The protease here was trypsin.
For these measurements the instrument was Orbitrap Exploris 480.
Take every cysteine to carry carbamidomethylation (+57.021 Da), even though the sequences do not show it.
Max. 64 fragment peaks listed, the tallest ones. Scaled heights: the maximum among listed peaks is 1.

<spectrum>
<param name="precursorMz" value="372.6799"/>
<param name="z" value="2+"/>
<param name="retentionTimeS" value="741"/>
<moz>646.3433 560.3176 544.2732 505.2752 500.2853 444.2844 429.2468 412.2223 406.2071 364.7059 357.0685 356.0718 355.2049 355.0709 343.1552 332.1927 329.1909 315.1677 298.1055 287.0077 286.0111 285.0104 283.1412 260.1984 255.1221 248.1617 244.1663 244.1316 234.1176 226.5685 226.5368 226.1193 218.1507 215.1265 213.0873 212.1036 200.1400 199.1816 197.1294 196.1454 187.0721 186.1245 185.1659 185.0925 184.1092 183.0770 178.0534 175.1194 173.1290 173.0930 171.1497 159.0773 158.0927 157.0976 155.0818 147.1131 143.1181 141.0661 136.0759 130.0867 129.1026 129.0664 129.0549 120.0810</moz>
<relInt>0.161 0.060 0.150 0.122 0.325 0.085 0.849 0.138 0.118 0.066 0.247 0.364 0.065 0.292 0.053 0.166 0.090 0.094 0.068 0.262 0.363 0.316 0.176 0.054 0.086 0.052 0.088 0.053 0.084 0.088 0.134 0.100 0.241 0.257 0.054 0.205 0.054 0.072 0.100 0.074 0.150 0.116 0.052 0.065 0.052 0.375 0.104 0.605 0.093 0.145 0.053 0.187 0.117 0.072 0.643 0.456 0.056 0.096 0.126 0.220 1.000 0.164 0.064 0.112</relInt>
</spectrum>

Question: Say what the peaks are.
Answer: 129.1026 (y1-H2O), 130.0867 (y1-NH3), 147.1131 (y1), 173.0930 (a2), 183.0770 (b2-H2O), 200.1400 (y2-H2O), 215.1265 (y4²⁺), 218.1507 (y2), 283.1412 (PNA internal), 298.1055 (b3-H2O), 315.1677 (y3-NH3), 332.1927 (y3), 412.2223 (y4-NH3), 429.2468 (y4), 544.2732 (y5)

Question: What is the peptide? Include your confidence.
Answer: EADPNAK
Confidence: 99%